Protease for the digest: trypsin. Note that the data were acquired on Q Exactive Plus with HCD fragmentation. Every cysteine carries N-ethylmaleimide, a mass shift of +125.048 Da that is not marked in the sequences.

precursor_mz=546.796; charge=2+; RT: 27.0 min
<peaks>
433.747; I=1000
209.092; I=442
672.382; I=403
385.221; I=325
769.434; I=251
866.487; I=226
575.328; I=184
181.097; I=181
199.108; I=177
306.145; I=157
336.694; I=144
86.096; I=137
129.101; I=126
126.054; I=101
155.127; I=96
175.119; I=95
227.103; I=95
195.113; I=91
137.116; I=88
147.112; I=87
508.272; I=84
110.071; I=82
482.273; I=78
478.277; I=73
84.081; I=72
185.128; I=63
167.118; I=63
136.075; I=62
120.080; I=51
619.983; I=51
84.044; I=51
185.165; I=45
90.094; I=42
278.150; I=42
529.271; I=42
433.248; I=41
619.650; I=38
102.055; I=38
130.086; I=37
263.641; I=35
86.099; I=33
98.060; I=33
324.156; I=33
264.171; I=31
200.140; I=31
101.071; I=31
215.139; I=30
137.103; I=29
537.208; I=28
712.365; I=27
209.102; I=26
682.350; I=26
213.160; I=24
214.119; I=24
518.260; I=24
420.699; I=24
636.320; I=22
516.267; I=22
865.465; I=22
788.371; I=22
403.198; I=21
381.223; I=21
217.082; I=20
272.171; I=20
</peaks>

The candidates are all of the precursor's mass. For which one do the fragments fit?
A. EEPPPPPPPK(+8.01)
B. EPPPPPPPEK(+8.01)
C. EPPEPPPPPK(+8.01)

Answer B: EPPPPPPPEK(+8.01). Matched ions (b and y): 3 for A, 15 for B and 9 for C.

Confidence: 99%
Matched peaks:
ion	m/z
y1	155.13
y3	381.22
y4	478.28
y5	575.33
y6	672.38
y6(2+)	336.69
y7	769.43
y7(2+)	385.22
y8	866.49
y8(2+)	433.75
y9(2+)	482.27
b2	227.10
b3	324.16
b5	518.26
b7	712.37
y1-H2O	137.12
b2-H2O	209.09
b3-H2O	306.15
b4-H2O	403.20
a1	102.06
a2	199.11
int(PP-CO)	167.12
int(PP)	195.11
imm E-H2O	84.04